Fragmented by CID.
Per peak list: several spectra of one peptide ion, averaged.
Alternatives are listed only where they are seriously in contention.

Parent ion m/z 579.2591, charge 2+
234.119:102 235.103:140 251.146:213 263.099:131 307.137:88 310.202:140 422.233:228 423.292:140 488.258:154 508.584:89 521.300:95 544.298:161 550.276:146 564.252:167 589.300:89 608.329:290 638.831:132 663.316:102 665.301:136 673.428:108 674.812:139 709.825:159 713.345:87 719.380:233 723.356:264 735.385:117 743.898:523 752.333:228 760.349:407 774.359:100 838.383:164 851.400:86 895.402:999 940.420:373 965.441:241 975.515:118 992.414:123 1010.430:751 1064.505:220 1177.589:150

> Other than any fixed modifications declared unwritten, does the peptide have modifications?
The answer is no.

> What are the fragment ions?
  422.23 y3 +FQK
  521.30 y4 +V
  608.33 y5 +S
  723.36 y6 +D
  838.38 y7 +D
  895.40 y8 +G
  1010.43 y9 +D
  263.10 b2 +FD
  992.41 y9-18
  235.10 a2

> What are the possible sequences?
FDGDDSVFQK (prob. 99%)

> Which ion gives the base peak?
m/z 895.402, ion y8, the last 8 residues (GDDSVFQK), charge 1+.

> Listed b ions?
b2.